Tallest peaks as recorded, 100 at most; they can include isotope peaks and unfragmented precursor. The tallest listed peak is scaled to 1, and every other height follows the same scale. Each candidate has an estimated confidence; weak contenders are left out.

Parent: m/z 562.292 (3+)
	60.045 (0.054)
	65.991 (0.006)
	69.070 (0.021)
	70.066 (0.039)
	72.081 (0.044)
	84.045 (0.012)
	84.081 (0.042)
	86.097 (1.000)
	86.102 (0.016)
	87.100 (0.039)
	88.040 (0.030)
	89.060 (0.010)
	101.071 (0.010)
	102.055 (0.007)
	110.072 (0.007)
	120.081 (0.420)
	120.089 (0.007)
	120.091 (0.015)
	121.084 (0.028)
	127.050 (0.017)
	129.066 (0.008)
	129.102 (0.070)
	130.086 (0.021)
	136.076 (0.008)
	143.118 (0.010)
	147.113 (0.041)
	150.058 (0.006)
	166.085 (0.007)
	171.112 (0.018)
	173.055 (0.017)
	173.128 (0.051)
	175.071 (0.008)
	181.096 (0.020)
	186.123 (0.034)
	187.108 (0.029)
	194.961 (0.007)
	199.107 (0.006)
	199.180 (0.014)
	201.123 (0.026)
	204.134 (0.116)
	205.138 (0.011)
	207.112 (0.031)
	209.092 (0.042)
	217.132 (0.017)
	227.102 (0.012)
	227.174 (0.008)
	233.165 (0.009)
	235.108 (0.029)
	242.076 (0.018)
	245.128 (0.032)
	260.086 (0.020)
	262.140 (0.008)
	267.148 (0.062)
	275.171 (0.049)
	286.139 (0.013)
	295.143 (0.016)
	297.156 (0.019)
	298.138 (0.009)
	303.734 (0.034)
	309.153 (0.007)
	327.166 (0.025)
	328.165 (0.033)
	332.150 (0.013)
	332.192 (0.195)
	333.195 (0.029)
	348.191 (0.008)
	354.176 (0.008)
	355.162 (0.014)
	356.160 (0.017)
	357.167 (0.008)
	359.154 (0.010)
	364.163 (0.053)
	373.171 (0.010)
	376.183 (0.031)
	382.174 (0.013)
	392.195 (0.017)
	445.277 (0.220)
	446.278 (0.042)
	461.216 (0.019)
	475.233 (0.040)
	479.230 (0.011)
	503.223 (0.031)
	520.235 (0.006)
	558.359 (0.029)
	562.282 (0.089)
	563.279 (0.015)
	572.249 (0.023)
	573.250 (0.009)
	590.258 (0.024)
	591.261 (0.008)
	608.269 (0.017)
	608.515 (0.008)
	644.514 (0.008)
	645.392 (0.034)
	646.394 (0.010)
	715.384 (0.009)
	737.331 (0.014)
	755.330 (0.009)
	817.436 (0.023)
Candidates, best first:
1. EPFFSFLGDSILGAGK (99%)
Modified residues: none
Formula: C80H117N17O23
Explained intensity: 83%
Cleavages seen: 10 of 15
Species: Fructobacillus tropaeoli
Observed mass: 1683.854 Da
Residues the ladder does not order: E1-P2, F3-S5, F6-L7, G8-D9
Identified fragments: imm. S = 60.045; imm. P = 70.066; imm. E-H2O = 84.045; imm. K-NH3 = 84.081; imm. L/I = 86.097; imm. L/I isotope = 87.100; imm. D = 88.040; internal GA-CO = 101.071; a1 = 102.055; imm. F = 120.081; imm. F isotope = 121.084; internal GA = 129.066; y1-H2O = 129.102; y1-NH3 = 130.086; internal LG-CO = 143.118; y1 = 147.113; internal LG = 171.112; internal GD = 173.055; internal SI-CO = 173.128; y2-H2O = 186.123; y2-NH3 = 187.108; a2 = 199.107; internal IL-CO = 199.180; internal SI = 201.123; y2 = 204.134; y2 isotope = 205.138; internal FS-CO = 207.112; b2-H2O = 209.092; internal PF-CO = 217.132; b2 = 227.102; internal IL = 227.174; internal FS = 235.108; internal GDS-H2O = 242.076; internal PF = 245.128; internal GDS = 260.086; internal FF-CO = 267.148; y3 = 275.171; internal LGD = 286.139; internal FF = 295.143; y4 = 332.192; y4 isotope = 333.195; internal SFL = 348.191; b3-H2O = 356.160; b3-H2O isotope = 357.167; internal FFS-H2O = 364.163; internal LGDS = 373.171; internal FFS = 382.174; internal PFF = 392.195; y5 = 445.277; y5 isotope = 446.278; internal PFFS = 479.230; b4-H2O = 503.223; y6 = 558.359; b5-H2O = 590.258; b5-H2O isotope = 591.261; b5 = 608.269; y7 = 645.392; y7 isotope = 646.394; b6-H2O = 737.331; y9 = 817.436

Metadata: The biological source of the sample is Fructobacillus tropaeoli. Conditions of this sample: strain: CRL 2034; material: cell-free extract; medium: MRSf; time: 24 h growth; extract: size-exclusion chromatography selenium peak fraction, trypsin digest. Protein digestion was performed with trypsin. These are HCD spectra acquired on Q Exactive HF.